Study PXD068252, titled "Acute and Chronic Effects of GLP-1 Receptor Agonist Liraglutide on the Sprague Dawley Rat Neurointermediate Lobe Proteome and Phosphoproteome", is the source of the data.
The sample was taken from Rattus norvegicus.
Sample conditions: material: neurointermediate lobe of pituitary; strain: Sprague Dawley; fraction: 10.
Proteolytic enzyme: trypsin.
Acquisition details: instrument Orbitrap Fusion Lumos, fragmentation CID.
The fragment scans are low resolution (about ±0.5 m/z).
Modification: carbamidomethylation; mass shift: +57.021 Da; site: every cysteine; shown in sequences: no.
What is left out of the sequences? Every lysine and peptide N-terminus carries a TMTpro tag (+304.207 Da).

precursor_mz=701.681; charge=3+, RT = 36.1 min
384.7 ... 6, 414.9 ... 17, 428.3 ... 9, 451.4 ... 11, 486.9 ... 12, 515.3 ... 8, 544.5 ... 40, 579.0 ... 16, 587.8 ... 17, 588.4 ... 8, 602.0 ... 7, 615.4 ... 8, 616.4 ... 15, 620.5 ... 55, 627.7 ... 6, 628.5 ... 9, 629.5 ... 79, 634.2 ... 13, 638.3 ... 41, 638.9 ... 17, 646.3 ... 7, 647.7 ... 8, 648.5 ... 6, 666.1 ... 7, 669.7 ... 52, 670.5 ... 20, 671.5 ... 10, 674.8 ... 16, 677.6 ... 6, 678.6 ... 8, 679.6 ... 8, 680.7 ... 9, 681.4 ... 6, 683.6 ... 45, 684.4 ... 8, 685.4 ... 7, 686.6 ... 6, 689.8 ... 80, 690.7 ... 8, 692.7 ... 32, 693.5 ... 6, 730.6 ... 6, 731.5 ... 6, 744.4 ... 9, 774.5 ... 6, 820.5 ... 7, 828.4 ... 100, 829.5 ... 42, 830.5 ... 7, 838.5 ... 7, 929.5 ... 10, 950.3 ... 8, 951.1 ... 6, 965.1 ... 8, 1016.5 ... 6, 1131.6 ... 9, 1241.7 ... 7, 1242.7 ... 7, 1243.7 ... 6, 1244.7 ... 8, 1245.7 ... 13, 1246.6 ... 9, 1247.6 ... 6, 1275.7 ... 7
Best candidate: HGSLSADDSTPDTSPGVR, probability 99%
Modifications: only the fixed ones; Formula: C80[13C]7H140N24[15N]2O34; Calculated mass: 2102.0201 Da; Explained intensity: 44%; Backbone bonds with an ion: 9 of 17; Source protein: C2 calcium-dependent domain containing 4C (C2cd4c, A0ABK0LDH7); Protein positions: 260-277; Observed mass: 2102.021 Da; Residues whose order the peaks leave open: H1-D7, P15-V17
Peak identities: 414.9 (y8(2+)); 428.3 (y4); 486.9 (b7(2+)); 515.3 (y5); 544.5 (b8(2+)); 579.0 (b9-H2O(2+)); 587.8 (b9(2+)); 616.4 (y6); 629.5 (b10-H2O(2+)); 638.3 (b10(2+)); 681.4 (b4-H2O); 731.5 (y7); 744.4 (b12(2+)); 828.4 (y8); 829.5 (y8 M+1); 838.5 (b14(2+)); 929.5 (y9); 965.1 (b17(2+)); 1016.5 (y10); 1131.6 (y11); 1275.7 (b10)